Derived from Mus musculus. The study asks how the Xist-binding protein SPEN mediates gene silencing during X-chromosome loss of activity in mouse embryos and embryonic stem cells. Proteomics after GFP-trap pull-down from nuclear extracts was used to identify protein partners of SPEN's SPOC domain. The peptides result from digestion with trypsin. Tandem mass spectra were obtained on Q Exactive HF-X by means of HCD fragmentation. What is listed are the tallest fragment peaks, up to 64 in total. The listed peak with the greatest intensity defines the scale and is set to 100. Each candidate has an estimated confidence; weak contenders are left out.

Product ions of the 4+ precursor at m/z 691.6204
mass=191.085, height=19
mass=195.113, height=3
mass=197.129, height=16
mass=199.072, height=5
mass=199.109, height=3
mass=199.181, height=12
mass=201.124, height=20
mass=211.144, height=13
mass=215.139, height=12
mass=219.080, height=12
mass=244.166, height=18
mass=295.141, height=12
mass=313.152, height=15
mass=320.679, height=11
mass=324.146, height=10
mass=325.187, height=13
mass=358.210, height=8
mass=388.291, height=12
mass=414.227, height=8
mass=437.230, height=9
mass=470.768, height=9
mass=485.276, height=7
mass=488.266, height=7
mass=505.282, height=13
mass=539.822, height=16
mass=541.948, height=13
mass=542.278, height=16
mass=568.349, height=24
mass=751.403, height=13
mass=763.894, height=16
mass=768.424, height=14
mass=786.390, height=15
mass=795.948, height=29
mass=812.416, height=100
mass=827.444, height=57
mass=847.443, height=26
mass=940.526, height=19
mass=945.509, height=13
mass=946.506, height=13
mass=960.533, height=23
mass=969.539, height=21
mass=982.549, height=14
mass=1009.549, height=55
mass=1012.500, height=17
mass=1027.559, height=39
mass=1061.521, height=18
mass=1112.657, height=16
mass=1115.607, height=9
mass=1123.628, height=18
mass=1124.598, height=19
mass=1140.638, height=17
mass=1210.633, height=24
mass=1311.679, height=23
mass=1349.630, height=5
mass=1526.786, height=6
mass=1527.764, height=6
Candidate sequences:
- SMLRPLELSLPSQTSYSENEILKK (good, 90%)
Modified residues: none
Formula: C121H203N31O40S
Calculated monoisotopic mass: 2762.4524 Da
Precursor mass error: +0.0 ppm
Backbone bonds with an ion: 11 of 23
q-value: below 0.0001
Source protein: Uveal autoantigen with coiled-coil domains and ankyrin repeats (Uaca, Q8CGB3)
Location: 426-449
Neutral mass: 2762.452 Da
Stretches of unproven order: S1-M2, L3-R4, P5-E7, S12-Q13, S15-Y16, S17-I21, L22-K24
Explained peaks:
| m/z | ion |
|---|---|
| 191.085 | a2 |
| 201.124 | LS internal |
| 211.144 | PL internal |
| 219.080 | b2 |
| 295.141 | PSQ-H2O internal |
| 313.152 | PSQ internal |
| 388.291 | y3 |
| 414.227 | b7++ |
| 470.768 | b8++ |
| 488.266 | b4 |
| 505.282 | b9-H2O++ |
| 541.948 | y14+++ |
| 542.278 | y14+++ M+1 |
| 763.894 | y13++ |
| 768.424 | b14-H2O++ |
| 812.416 | y14++ |
| 827.444 | b7 |
| 940.526 | b8 |
| 960.533 | y8 |
| 1009.549 | b9-H2O |
| 1027.559 | b9 |
| 1112.657 | a10 |
| 1123.628 | b10-NH3 |
| 1140.638 | b10 |
| 1210.633 | y10 |
| 1311.679 | y11 |
| 1526.786 | y13 |